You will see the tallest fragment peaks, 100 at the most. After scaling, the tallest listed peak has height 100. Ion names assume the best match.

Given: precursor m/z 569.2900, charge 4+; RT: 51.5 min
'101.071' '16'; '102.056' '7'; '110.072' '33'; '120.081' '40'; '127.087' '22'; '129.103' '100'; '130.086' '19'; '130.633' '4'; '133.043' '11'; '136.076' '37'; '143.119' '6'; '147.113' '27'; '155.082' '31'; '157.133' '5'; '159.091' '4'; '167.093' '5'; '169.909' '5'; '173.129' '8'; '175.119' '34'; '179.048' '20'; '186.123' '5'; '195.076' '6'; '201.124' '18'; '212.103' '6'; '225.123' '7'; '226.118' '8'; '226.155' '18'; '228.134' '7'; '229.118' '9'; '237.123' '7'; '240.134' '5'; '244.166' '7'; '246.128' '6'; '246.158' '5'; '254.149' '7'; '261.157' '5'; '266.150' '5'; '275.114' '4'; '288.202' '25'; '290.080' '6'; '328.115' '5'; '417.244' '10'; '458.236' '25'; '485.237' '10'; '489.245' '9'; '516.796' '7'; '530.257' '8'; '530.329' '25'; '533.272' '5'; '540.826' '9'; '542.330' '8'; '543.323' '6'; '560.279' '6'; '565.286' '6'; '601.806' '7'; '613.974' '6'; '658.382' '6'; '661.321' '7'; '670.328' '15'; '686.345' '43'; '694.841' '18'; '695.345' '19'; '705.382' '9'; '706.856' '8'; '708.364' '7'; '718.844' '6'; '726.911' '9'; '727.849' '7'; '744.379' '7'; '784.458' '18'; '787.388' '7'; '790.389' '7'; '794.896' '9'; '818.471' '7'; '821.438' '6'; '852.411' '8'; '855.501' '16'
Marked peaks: 101.071 [Q immonium], 102.056 [E immonium], 110.072 [H immonium], 133.043 [C(cam) immonium], 136.076 [Y immonium], 175.119 [y1], 288.202 [y2], 417.244 [y3], 458.236 [b4], 485.237 [b12^3], 530.329 [y4], 601.806 [b10^2], 658.382 [y5], 661.321 [b11-H2O^2], 670.328 [b11^2], 686.345 [b6], 694.841 [y10^2], 695.345 [y10^2 M+1], 718.844 [b12-NH3^2], 744.379 [y11^2], 787.388 [b7], 794.896 [y12^2], 821.438 [y6], 852.411 [y13^2]
Interpretation: TRAELDTVC(+57.02)RHNYQLELR - very strong, 99%
PTMs: carbamidomethylation on C9; Chemical formula: C95H156N32O31S; Calculated mass: 2273.1335 Da; Precursor mass error: -1.1 ppm; Explained intensity: 39%; Backbone bonds with an ion: 13 of 17; From protein: HLA class II histocompatibility antigen, DQ beta 1 chain (HLA-DQB1, P01920); Residues whose order the peaks leave open: T1-E4, C9-R10

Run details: The sample was taken from Homo sapiens. Cytoplasmic protein fraction of PBMCs, tryptic digest, shotgun LC-MS/MS on a Q Exactive. The digesting enzyme was trypsin. Ion dissociation was performed by HCD.